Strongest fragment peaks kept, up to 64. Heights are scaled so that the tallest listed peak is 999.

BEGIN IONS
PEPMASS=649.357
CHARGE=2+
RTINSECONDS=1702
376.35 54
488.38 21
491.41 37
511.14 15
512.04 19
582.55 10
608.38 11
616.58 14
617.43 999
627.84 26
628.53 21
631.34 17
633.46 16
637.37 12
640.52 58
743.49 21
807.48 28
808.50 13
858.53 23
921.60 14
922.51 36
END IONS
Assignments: precursor-18^2+ = 640.52; y1 = 376.35; y2 = 491.41; b6 = 922.51; b5 = 807.48
Putative peptide: (tmt)-M(ox)LTTDDK(tmt)
Confidence in the match: likely
Lower-ranked matches: (tmt)-M(ox)TTLDDK(tmt) (unlikely)
The evidence is split between these peptides.
Measured neutral mass: 1296.699 Da

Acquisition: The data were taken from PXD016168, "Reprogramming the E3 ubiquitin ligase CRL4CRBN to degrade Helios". Taxon: Homo sapiens. Sample conditions: run type: fraction series; strain: Jurkat; material: cells; health: T-cell acute lymphoblastic leukemia cell line; time: 4 hours; tmt channels: vehicle (DMSO) x3, ALV1 1 µM, ALV2 1 µM; fraction: 16. Proteins were cut into peptides with trypsin. Recorded with CID fragmentation (instrument: Orbitrap Fusion Lumos). Fragment tolerance: 0.5 m/z.